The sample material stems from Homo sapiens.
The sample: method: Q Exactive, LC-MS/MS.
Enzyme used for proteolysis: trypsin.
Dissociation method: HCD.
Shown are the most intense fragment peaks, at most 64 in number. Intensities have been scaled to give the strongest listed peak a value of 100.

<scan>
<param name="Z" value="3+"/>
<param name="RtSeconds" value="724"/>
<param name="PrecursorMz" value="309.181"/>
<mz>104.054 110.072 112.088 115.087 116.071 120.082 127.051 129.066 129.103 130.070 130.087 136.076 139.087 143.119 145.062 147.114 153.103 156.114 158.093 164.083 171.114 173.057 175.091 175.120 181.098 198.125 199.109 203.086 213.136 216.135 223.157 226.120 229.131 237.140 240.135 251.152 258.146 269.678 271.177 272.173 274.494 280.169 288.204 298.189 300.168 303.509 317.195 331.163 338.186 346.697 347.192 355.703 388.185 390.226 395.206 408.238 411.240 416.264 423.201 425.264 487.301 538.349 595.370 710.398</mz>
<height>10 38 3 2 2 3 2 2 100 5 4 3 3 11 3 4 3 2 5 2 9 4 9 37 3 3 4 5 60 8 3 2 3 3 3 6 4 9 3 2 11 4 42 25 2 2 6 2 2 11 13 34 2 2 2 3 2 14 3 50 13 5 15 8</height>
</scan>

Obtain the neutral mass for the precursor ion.
It comes to 924.521 Da, via (m/z − 1.00728) × 3.

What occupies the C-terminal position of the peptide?
R, arginine.

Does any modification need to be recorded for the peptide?
Yes. Reportable: deamidation on N3.

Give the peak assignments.
- 213.136: y3²⁺
- 425.264: y3
- 288.204: y2
- 110.072: Imm-H
- 175.120: y1
- 355.703: y6²⁺
- 298.189: y5²⁺
- 595.370: y5
- 347.192: y6-NH3²⁺
- 143.119: int. GI-CO
- 269.678: y4²⁺
- 171.114: int. GI
- 216.135: b2
- 710.398: y6
- 251.152: int. IH
- 158.093: y1-NH3
- 538.349: y4
- 280.169: y7³⁺
- 199.109: b2-NH3
- 173.057: int. N[Deamidated]G
- 223.157: int. IH-CO
- 408.238: y3-NH3
- 145.062: int. N[Deamidated]G-CO
- 198.125: b2-H2O
- 271.177: y2-NH3
- 423.201: int. N[Deamidated]GIH
- 112.088: Imm-R-NH3
- 388.185: b4
- 411.240: y7-NH3²⁺
- 331.163: b3

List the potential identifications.
SKN[Deamidated]GIHLR [98%]